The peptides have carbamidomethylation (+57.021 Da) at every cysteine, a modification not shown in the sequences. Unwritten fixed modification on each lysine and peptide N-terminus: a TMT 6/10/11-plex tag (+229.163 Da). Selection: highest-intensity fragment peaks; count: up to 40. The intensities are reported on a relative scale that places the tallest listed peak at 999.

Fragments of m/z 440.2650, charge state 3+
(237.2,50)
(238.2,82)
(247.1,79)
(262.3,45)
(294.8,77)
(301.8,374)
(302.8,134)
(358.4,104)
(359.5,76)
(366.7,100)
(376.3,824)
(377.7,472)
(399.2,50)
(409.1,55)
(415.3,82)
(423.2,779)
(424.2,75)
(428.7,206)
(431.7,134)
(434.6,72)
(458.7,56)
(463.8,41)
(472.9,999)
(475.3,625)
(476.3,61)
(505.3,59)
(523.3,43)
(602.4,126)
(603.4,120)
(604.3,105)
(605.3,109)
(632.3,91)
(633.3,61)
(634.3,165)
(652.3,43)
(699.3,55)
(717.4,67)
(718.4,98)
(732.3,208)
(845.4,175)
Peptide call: GGIM(+15.99)LPEK
Estimated probability: 0.75
Other candidates: M(+15.99)PEINIK, 0.15
Measured neutral mass: 1317.773 Da
Annotated peaks under the best match: 301.8 (y3^2), 358.4 (y4^2), 376.3 (y1), 431.7 (y5^2), 505.3 (y2), 602.4 (y3), 699.3 (b5-H2O), 717.4 (b5), 845.4 (y5-NH3)

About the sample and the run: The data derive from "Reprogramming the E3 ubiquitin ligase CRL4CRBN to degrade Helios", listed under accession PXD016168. Derived from Homo sapiens. The sample: run type: fraction series; strain: Jurkat; material: cells; health: T-cell acute lymphoblastic leukemia cell line; time: 4 hours; tmt channels: vehicle (DMSO) x3, ALV1 1 µM, ALV2 1 µM; fraction: 5. Cleaved with trypsin. Fragmentation was carried out by CID, with Orbitrap Fusion Lumos as the instrument. MS2 resolution: low (0.5 m/z tolerance).